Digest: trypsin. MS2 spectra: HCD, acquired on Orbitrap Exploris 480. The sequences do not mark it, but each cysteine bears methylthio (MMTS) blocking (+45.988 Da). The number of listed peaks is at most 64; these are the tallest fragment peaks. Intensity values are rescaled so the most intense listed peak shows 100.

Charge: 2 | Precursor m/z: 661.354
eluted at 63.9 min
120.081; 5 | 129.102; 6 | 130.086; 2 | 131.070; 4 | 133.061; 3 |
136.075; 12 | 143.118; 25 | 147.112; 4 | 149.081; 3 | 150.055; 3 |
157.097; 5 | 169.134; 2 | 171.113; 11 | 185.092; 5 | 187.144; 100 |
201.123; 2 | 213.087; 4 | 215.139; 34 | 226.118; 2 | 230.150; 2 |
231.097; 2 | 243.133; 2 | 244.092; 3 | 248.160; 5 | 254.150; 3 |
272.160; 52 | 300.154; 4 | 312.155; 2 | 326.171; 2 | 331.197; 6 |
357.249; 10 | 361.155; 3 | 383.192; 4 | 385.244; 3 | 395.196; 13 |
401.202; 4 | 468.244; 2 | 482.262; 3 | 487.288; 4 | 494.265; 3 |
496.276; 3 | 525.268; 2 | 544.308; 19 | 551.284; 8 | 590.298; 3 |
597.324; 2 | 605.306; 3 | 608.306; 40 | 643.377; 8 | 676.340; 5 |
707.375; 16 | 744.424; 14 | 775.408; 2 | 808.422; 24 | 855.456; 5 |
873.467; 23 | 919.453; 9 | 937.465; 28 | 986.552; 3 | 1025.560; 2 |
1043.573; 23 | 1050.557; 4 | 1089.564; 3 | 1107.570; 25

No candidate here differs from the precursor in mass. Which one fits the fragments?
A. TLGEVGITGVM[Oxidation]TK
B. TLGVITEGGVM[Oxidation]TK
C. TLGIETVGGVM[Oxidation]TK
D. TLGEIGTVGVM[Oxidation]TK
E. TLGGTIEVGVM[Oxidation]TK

It's C: TLGIETVGGVM[Oxidation]TK. Matches (b and y ions) = 10 for A, 10 for B, 14 for C, 11 for D and 9 for E.

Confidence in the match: almost certain, 99%
Fragment matches: 129.102 (y1-H2O) | 130.086 (y1-NH3) | 143.118 (int. LG-CO) | 147.112 (y1) | 157.097 (int. VG) | 171.113 (int. LG) | 187.144 (a2) | 201.123 (int. TV) | 213.087 (int. ET-H2O) | 215.139 (b2) | 230.150 (y2-H2O) | 231.097 (int. ET) | 243.133 (int. IE) | 248.160 (y2) | 254.150 (b3-H2O) | 272.160 (b3) | 300.154 (int. GIE) | 331.197 (y3-CH4SO) | 357.249 (a4) | 361.155 (int. GGVM[Oxidation]) | 385.244 (b4) | 395.196 (y3) | 401.202 (int. GIET) | 487.288 (y5-CH4SO) | 494.265 (y4) | 496.276 (b5-H2O) | 544.308 (y6-CH4SO) | 551.284 (y5) | 590.298 (y6-H2O) | 597.324 (b6-H2O) | 608.306 (y6) | 643.377 (y7-CH4SO) | 707.375 (y7) | 744.424 (y8-CH4SO) | 808.422 (y8) | 873.467 (y9-CH4SO) | 919.453 (y9-H2O) | 937.465 (y9) | 986.552 (y10-CH4SO) | 1043.573 (y11-CH4SO) | 1050.557 (y10) | 1089.564 (y11-H2O) | 1107.570 (y11)